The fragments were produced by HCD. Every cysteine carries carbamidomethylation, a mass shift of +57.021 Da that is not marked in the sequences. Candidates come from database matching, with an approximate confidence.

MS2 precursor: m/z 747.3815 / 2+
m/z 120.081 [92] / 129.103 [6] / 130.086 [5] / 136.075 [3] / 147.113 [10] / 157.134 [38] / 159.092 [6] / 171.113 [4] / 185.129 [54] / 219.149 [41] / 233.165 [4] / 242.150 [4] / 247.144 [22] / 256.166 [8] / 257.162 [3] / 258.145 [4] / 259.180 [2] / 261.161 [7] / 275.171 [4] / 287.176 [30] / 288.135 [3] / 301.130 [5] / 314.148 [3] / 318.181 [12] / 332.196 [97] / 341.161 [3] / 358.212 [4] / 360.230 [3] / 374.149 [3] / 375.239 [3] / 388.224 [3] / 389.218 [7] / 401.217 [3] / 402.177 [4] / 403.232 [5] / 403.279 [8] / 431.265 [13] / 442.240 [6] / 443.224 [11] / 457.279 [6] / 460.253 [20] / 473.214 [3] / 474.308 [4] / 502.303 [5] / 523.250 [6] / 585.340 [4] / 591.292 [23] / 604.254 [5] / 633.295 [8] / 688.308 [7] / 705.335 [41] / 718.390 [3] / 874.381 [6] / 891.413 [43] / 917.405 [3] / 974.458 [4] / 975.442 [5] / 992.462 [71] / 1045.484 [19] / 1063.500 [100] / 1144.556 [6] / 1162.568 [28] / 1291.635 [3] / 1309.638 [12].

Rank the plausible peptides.
ALFVATWNMQGQK
Confidence: 99%

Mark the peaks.
120.081: imm(F) | 129.103: y1-H2O | 130.086: y1-NH3 | 147.113: y1 | 157.134: a2 | 159.092: imm(W) | 171.113: int. VA | 185.129: b2 | 219.149: int. FV-CO | 233.165: int. LF-CO | 247.144: int. FV | 257.162: y2-H2O | 258.145: y2-NH3 | 261.161: int. LF | 275.171: y2 | 288.135: int. TW | 301.130: int. WN | 314.148: int. QGQ | 318.181: int. FVA | 332.196: b3 | 360.230: int. LFV | 374.149: int. NMQ | 402.177: int. TWN | 431.265: b4 | 442.240: y4-H2O | 443.224: y4-NH3 | 460.253: y4 | 473.214: int. ATWN | 474.308: a5 | 502.303: b5 | 523.250: y9-H2O 2+ | 585.340: b6-H2O | 591.292: y5 | 688.308: y6-NH3 | 705.335: y6 | 874.381: y7-NH3 | 891.413: y7 | 974.458: y8-H2O | 975.442: y8-NH3 | 992.462: y8 | 1045.484: y9-H2O | 1063.500: y9 | 1144.556: b10-H2O | 1162.568: b10 | 1291.635: y11-H2O | 1309.638: y11

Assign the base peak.
What appears at m/z 1063.500 is y9, namely the last 9 residues (ATWNMQGQK), charge 1+.

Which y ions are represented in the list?
y1, y2, y4, y5, y6, y7, y8, y9 and y11.

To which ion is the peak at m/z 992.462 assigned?
The peak at m/z 992.462 is y8: the last 8 residues (TWNMQGQK), charge 1+.